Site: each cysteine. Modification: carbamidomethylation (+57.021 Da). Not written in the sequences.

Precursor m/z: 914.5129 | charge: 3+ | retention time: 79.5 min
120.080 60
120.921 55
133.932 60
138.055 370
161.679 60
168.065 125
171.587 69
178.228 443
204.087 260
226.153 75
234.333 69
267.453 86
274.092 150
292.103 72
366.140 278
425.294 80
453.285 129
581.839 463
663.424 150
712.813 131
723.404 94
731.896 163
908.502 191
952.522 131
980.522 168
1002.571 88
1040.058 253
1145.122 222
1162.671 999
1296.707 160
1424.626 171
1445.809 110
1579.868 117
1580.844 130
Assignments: 120.08 -> imm. F; 226.15 -> b2; 453.29 -> b4; 581.84 -> y11++; 663.42 -> b6; 723.40 -> y14++; 731.90 -> b15-H2O++; 908.50 -> precursor-H2O+++; 952.52 -> y9; 1040.06 -> y21++; 1145.12 -> y23++; 1162.67 -> y11; 1296.71 -> b13; 1445.81 -> y14; 1579.87 -> b16
Peptide call: KPNIPLPGFGTSSPSVPIATHGQLLGR
Reliability: tentative, 60%
Alternative assignments: something else (tentative, 40%)

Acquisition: Digestion enzyme: trypsin. Fragmentation by HCD; spectra measured on Orbitrap Fusion Lumos.